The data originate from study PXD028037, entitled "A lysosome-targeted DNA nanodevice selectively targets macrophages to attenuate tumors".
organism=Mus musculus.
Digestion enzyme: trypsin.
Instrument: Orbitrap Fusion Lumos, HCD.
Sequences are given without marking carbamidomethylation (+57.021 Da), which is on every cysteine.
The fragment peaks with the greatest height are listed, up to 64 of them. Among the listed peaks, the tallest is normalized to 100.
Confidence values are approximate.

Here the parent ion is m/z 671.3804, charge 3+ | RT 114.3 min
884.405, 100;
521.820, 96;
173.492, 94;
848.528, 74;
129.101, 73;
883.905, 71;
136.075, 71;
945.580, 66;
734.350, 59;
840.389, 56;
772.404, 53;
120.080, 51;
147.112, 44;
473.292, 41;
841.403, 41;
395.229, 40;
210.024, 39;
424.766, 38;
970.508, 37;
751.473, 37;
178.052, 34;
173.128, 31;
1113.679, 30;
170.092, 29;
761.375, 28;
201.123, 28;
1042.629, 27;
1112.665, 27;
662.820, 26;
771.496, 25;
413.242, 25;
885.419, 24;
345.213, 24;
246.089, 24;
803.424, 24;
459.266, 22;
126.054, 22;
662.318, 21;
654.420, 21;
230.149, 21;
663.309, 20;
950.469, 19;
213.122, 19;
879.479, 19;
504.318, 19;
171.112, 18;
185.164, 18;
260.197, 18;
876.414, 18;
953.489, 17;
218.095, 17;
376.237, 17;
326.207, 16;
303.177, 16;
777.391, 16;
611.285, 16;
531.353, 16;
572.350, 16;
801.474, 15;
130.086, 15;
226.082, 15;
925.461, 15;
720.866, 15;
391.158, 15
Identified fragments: {"y1+ +K": 147.112, "y3+ +PT": 345.213, "y6+ +PVL": 654.420, "y7+ +P": 751.473, "y7++": 376.237, "y8+ +P": 848.528, "y8++": 424.766, "y9+ +P": 945.580, "y9++": 473.292, "y10+ +P": 1042.629, "y10++": 521.820, "y11++ +T": 572.350, "b7+": 772.404, "b9+ +PT": 970.508, "y1-H2O+": 129.101, "y1-NH3+": 130.086, "y2-H2O+": 230.149, "b9-NH3+": 953.489, "int(VPTP)": 395.229, "int(PPPVL)": 504.318}
Plausible peptides:
* LKNDMAVPTPPPPPVLPTK: secure
Modified residues: none
Molecular formula: C93H154N22O25S
Calculated monoisotopic mass: 2011.1176 Da
Mass error: +0.9 ppm
Protein: Mediator of RNA polymerase II transcription subunit 15 (Med15, Q924H2)
Location: 596-614
Stretches of unproven order: L1-V7, P14-L16, P17-T18